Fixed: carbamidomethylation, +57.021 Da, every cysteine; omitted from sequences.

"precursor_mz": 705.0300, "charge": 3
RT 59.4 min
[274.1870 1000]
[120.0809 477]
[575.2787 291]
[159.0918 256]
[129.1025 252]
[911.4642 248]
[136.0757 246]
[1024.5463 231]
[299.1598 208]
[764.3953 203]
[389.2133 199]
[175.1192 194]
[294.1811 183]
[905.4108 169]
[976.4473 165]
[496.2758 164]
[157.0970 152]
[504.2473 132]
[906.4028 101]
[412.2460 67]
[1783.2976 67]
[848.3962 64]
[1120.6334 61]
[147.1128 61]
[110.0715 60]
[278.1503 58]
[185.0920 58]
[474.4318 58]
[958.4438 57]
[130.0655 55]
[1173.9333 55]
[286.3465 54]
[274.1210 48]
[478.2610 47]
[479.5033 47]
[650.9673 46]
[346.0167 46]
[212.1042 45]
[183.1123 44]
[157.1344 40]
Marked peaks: 175.1192: y(1) +R; 274.1870: y(2) +V; 389.2133: y(3) +D; 575.2787: y(5) +AN[+0.9840]; 848.3962: y(7) +SW; 905.4108: y(8) +G; 976.4473: y(9) +A; 185.0920: b(2) +SP; 496.2758: b(5) +PTL; 764.3953: b(8) +PGN; 911.4642: b(9) +F; 1024.5463: b(10) +L; 958.4438: y(9)-H2O; 478.2610: b(5)-H2O; 157.0970: a(2); 274.1210: int. SW; 120.0809: F immonium; 159.0918: W immonium
Top candidate: SPPTLPGNFLIAGSWAN[+0.9840]DVR, 99%
Theoretical neutral mass: 2112.0640 Da | Backbone bonds with an ion: 12 of 19 | Protein: mRNA export factor RAE1 (RAE1, P78406) | Position in protein: 48-67 | Protein's organism: Homo sapiens

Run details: Sample organism: Homo sapiens. Note that fragmentation was by HCD.